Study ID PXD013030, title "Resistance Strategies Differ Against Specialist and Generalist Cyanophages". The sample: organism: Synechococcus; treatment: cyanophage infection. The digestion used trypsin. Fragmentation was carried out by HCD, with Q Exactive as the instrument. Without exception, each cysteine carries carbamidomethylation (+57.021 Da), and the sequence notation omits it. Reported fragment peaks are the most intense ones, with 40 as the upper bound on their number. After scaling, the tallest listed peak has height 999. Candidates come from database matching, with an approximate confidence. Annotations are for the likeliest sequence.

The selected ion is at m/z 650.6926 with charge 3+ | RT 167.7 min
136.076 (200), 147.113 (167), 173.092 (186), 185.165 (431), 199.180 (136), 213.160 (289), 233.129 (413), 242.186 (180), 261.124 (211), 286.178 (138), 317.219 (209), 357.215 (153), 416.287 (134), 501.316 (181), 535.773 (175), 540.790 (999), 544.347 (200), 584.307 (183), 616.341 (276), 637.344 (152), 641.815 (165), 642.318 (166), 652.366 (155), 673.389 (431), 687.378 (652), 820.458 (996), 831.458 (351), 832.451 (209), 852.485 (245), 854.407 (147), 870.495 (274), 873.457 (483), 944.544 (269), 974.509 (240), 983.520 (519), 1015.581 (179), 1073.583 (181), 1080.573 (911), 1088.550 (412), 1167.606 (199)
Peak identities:
m/z 147.113: y1
m/z 317.219: y3
m/z 416.287: y4
m/z 544.347: y5
m/z 673.389: y6
m/z 820.458: y7
m/z 983.520: y8
m/z 1080.573: y9
m/z 540.790: y9 2+
m/z 1167.606: y10
m/z 584.307: y10 2+
m/z 242.186: b2
m/z 870.495: b8
m/z 652.366: b6-H2O
m/z 852.485: b8-H2O
m/z 233.129: internal-PY-CO
m/z 261.124: internal-PY
m/z 136.076: Y immonium
Hits:
1. IKTPETLSPYFEQVGLK - firm
Precursor mass error: +2.6 ppm | Intensity explained: 54% | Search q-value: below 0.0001 | Precursor neutral mass: 1949.056 Da